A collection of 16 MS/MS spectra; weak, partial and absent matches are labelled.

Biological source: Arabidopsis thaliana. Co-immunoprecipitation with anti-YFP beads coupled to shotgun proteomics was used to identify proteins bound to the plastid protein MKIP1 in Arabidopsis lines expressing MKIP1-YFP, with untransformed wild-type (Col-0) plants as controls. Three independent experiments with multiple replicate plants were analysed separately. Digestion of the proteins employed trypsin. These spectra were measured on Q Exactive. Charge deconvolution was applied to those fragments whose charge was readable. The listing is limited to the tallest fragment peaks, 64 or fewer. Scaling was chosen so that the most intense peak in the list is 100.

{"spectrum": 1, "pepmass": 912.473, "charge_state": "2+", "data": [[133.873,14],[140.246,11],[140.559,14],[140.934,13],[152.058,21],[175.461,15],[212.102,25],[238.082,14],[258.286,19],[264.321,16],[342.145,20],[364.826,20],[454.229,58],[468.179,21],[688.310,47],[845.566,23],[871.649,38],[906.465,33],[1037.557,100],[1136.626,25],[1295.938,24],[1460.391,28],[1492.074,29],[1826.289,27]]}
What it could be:
1) VSHIELSSAIVPNLESE [toss-up, 60%]
Identified fragments:
- 454.229: internal-PNLE
- 688.310: y6
- 906.465: b9-H2O
- 1037.557: b10
- 1136.626: b11

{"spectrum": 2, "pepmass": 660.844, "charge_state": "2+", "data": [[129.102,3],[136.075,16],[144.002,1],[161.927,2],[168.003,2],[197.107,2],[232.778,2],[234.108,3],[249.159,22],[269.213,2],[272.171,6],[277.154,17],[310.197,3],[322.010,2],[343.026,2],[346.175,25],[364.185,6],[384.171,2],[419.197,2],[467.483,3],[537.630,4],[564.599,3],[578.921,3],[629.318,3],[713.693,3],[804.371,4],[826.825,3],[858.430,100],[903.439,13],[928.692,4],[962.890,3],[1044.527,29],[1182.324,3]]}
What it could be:
1) YISVPATTSEPR [very likely, 90%]
Calculated mass: 1319.6721 Da; Residues the ladder does not order: Y1-I2, P5-E10, P11-R12
Identified fragments:
- 136.075: imm(Y)
- 249.159: a2
- 272.171: y2
- 277.154: b2
- 346.175: b3-H2O
- 364.185: b3
- 858.430: y8
- 1044.527: y10

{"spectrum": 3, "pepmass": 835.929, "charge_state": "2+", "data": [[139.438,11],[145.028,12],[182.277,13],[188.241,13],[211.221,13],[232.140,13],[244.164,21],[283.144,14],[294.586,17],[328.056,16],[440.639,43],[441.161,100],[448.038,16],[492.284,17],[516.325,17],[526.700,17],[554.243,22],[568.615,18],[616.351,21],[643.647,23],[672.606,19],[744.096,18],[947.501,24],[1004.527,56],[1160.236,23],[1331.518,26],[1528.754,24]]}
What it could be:
1) (-17.03)-QDVDLLGPNNQHLPK [very likely, 90%]
Calculated mass: 1669.8424 Da; Residues the ladder does not order: Q1-D4, P8-L13, P14-K15
Identified fragments:
- 244.164: y2
- 441.161: b4
- 554.243: b5
- 947.501: y8
- 1004.527: y9

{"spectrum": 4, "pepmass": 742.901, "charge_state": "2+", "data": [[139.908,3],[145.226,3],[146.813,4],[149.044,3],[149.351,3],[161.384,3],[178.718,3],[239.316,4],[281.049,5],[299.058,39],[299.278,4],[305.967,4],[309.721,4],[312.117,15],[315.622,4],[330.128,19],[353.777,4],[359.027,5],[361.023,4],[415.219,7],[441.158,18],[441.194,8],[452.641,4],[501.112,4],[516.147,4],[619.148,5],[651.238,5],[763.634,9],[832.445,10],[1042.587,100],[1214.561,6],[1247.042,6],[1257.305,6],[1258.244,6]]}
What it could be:
1) EEAIPIGNQTAITK [toss-up, 60%]
Identified fragments:
- 312.117: b3-H2O
- 330.128: b3
- 832.445: y8
- 1042.587: y10

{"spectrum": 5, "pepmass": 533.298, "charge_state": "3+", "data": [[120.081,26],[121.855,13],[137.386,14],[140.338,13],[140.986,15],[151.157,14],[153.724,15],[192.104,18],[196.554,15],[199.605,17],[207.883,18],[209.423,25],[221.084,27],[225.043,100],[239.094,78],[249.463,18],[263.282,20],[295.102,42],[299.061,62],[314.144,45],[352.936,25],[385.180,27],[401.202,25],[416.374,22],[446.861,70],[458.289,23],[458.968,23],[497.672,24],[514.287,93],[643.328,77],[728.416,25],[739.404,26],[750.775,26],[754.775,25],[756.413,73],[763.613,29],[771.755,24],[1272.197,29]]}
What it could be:
1) AETVLEIGVGTGPNLK [very likely, 85%]
Calculated mass: 1596.8723 Da; Residues the ladder does not order: A1-V4, G8-K16
Identified fragments:
- 401.202: b4
- 514.287: b5
- 643.328: b6
- 728.416: a7
- 756.413: b7

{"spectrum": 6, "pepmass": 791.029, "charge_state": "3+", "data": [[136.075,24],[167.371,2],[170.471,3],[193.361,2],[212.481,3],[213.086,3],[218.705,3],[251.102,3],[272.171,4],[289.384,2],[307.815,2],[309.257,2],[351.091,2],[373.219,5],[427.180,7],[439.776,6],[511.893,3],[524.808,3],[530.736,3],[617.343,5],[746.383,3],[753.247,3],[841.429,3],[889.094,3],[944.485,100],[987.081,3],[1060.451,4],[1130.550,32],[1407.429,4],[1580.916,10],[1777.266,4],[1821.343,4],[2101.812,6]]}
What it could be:
1) QVSSPDVDYSYGEPTEMLTPR [very likely, 90%]
Calculated mass: 2370.0686 Da; Residues the ladder does not order: Q1-Y11, G12-E13, P14-T15, M17-L18, P20-R21
Identified fragments:
- 136.075: imm(Y)
- 213.086: internal-PD
- 251.102: internal-YS
- 272.171: y2
- 373.219: y3
- 427.180: internal-PDVD
- 617.343: y5
- 746.383: y6
- 944.485: y8
- 1060.451: b10-H2O
- 1130.550: y10

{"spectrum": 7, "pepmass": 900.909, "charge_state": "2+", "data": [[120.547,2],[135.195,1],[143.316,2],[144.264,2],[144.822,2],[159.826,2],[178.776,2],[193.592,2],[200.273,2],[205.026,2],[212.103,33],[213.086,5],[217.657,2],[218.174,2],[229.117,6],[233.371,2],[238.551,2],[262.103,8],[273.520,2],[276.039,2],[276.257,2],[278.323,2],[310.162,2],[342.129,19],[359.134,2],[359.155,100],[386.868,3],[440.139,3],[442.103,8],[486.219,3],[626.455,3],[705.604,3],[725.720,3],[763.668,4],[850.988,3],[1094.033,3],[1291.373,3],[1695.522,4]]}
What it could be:
1) DLQEEINSGDIDIPNE [very likely, 90%]
Calculated mass: 1799.8061 Da; Residues the ladder does not order: D1-L2, Q3-E4, E5-I13, N15-E16
Identified fragments:
- 212.103: internal-PN
- 229.117: b2
- 262.103: y2
- 342.129: y3-NH3
- 359.155: y3
- 486.219: b4

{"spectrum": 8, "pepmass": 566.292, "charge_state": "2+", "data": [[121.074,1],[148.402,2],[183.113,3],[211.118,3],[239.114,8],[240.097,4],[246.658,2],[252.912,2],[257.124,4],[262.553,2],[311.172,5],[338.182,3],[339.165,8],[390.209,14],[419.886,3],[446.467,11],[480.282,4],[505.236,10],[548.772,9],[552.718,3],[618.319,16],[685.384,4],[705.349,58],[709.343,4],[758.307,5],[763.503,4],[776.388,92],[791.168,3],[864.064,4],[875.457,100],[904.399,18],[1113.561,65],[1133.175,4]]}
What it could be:
1) QQVASLDSQR [near certain, 99%]
Calculated mass: 1130.5680 Da; Residues the ladder does not order: S8-R10
Identified fragments:
- 239.114: b2-H2O
- 240.097: b2-NH3
- 257.124: b2
- 338.182: b3-H2O
- 339.165: b3-NH3
- 390.209: y3
- 505.236: y4
- 618.319: y5
- 705.349: y6
- 776.388: y7
- 875.457: y8

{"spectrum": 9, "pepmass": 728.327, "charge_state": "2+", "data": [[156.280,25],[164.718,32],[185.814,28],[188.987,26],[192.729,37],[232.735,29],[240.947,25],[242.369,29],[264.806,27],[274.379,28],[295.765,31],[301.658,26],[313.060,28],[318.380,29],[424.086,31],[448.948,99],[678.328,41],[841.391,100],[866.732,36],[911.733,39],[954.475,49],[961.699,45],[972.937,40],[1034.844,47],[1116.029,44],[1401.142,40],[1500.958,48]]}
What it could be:
1) EDEQLYSTDEVK [very likely, 90%]
Calculated mass: 1454.6413 Da; Residues the ladder does not order: E1-Q4, S7-K12
Identified fragments:
- 678.328: y6
- 841.391: y7
- 954.475: y8

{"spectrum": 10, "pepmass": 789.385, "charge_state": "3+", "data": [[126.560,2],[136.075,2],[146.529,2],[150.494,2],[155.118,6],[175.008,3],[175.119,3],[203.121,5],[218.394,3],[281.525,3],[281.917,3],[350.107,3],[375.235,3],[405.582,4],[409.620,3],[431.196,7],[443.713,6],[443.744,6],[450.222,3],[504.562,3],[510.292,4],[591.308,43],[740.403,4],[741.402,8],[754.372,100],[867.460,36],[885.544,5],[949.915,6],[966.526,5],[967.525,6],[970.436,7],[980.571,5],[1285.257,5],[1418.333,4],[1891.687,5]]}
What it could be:
1) VMAEPVLAEEDSEVLYSETVR [very likely, 90%]
Calculated mass: 2365.1359 Da; Residues the ladder does not order: V1-E4, P5-L7, A8-E13, S17-E18, T19-V20
Identified fragments:
- 136.075: imm(Y)
- 175.119: y1
- 203.121: a2
- 375.235: y3
- 431.196: b4
- 510.292: internal-PVLAE
- 591.308: y5
- 740.403: b7
- 754.372: y6
- 867.460: y7
- 966.526: y8
- 967.525: y8 13C

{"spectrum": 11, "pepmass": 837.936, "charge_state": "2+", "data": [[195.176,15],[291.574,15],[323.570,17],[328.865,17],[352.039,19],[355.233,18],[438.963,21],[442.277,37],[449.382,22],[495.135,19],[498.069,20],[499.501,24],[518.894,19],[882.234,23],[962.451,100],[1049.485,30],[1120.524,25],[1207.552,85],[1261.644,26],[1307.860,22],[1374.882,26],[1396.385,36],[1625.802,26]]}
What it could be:
1) ILQLSASPSSSTDVNR [very likely, 90%]
Calculated mass: 1673.8584 Da; Residues the ladder does not order: I1-Q3, P8-R16
Identified fragments:
- 355.233: b3
- 962.451: y9
- 1049.485: y10
- 1120.524: y11
- 1207.552: y12

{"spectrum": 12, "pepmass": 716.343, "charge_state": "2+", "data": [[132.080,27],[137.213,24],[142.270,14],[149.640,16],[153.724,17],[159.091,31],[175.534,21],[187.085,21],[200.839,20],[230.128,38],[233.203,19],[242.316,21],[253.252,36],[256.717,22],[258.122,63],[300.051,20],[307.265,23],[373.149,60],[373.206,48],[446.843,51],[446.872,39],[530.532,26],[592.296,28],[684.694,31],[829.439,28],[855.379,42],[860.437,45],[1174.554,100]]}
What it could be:
1) AWDETLNTQPEK [very likely, 90%]
Calculated mass: 1430.6678 Da; Residues the ladder does not order: A1-W2, E4-T5, L6-Q9, P10-K12
Identified fragments:
- 159.091: imm(W)
- 230.128: a2
- 258.122: b2
- 373.149: b3
- 373.206: y3
- 829.439: y7
- 1174.554: y10

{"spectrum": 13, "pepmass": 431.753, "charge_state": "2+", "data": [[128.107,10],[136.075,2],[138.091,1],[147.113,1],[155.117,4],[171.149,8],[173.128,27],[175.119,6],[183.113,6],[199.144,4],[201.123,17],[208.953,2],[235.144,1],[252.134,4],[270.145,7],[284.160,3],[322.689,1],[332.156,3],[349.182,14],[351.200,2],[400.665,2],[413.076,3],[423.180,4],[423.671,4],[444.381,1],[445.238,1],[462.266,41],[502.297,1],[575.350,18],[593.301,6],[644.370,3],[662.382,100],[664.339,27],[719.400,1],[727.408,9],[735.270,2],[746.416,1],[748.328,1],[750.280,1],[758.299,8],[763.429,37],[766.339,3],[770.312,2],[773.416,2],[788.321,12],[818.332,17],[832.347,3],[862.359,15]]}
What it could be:
1) VTSILSSR [near certain, 99%]
Calculated mass: 861.4920 Da; Residues the ladder does not order: none
Identified fragments:
- 173.128: a2
- 175.119: y1
- 183.113: b2-H2O
- 201.123: b2
- 270.145: b3-H2O
- 322.689: y6-H2O++
- 332.156: y3-NH3
- 349.182: y3
- 445.238: y4-NH3
- 462.266: y4
- 575.350: y5
- 644.370: y6-H2O
- 662.382: y6
- 763.429: y7

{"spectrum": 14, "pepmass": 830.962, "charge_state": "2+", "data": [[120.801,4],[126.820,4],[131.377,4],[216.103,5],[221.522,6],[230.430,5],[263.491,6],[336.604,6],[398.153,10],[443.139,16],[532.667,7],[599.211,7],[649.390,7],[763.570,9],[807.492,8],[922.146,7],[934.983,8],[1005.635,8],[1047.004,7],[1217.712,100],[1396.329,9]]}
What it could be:
1) SDIQPDVVSYALLIK [toss-up, 60%]
Identified fragments:
- 807.492: y7
- 1005.635: y9
- 1217.712: y11

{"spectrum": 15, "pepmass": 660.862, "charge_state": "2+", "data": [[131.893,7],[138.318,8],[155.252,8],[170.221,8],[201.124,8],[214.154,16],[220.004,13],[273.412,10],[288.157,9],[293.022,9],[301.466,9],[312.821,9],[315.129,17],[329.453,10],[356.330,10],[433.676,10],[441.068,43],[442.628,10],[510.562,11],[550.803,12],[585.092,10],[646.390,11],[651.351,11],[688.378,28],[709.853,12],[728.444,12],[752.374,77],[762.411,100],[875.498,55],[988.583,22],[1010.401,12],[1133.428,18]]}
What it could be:
1) SSSAILPFLETR [very likely, 90%]
Calculated mass: 1319.7085 Da; Residues the ladder does not order: S1-A4, P7-R12
Identified fragments:
- 315.129: b4-H2O
- 762.411: y6
- 875.498: y7
- 988.583: y8

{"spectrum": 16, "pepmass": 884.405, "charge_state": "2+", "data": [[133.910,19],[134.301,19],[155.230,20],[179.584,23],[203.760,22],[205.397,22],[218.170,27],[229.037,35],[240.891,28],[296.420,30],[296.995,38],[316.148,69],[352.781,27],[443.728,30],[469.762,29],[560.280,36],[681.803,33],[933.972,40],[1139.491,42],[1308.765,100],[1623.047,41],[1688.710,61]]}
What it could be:
1) LSDIAEETDSFGEAQR [toss-up, 60%]
Identified fragments:
- 316.148: b3
- 560.280: y5
- 1139.491: y10